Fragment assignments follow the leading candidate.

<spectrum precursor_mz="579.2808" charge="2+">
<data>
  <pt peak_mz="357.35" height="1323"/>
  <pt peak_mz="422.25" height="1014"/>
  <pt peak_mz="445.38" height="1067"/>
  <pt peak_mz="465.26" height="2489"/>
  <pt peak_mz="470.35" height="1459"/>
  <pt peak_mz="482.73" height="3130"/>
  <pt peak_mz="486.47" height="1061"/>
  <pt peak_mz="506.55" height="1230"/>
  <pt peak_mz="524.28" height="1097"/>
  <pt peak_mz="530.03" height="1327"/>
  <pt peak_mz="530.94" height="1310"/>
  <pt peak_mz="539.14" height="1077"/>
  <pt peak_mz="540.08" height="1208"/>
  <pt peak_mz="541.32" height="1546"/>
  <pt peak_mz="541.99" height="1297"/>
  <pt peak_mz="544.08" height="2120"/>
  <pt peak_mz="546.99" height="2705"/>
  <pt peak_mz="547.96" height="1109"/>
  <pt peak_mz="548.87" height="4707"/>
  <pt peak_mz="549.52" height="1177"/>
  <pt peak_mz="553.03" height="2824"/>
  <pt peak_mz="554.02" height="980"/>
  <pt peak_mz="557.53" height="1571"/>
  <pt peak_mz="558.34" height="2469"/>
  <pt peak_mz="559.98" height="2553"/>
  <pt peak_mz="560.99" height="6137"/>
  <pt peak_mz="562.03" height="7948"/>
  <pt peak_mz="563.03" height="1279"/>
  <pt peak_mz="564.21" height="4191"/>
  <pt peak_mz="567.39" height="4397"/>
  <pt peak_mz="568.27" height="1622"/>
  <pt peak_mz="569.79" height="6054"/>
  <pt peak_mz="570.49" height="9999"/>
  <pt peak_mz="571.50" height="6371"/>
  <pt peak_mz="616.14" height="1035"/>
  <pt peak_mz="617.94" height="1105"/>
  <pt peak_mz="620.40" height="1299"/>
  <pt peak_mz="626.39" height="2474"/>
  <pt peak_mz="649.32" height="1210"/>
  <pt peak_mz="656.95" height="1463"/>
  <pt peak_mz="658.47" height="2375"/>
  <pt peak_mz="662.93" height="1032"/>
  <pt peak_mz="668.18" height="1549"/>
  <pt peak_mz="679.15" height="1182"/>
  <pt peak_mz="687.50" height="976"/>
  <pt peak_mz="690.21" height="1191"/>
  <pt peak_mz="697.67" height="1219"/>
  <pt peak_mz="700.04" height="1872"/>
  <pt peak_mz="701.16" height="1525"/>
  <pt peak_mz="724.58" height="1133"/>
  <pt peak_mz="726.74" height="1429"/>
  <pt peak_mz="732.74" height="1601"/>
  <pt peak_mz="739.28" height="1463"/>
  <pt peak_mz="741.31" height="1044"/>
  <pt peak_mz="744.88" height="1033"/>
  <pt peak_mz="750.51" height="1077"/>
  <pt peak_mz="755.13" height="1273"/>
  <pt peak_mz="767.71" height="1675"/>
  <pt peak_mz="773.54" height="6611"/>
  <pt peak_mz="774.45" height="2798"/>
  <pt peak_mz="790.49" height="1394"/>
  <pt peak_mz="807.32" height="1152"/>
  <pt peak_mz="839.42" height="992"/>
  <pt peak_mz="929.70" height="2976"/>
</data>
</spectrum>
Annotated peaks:
470.35 y4
557.53 y5 +S
658.47 y6 +T
773.54 y7 +D
929.70 y9 +GV
357.35 a4
570.49 precursor-H2O^2
774.45 y7 isotope
Call: VEGVDTSASHR (confidence 98%)
PTMs: none
Molecular formula: C46H76N16O19
Calculated mass: 1156.5473 Da
Error: -0.2 ppm
Matched intensity: 21%
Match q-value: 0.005
Stretches of unproven order: V1-E2, G3-V4, A8-R11

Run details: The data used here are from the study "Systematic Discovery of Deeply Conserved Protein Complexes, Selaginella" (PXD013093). Origin (species): Selaginella moellendorffii. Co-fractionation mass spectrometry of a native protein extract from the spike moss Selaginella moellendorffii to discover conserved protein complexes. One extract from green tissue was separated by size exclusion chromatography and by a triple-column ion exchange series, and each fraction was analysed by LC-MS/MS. Conditions of this sample: run type: fraction series; material: green tissue; extract: native protein extract, size exclusion chromatography; fraction: SEC fraction 26. Digestion protease: trypsin. Instrument used: Orbitrap Fusion Lumos. Fragment masses are of low resolution, good to about 0.5 m/z.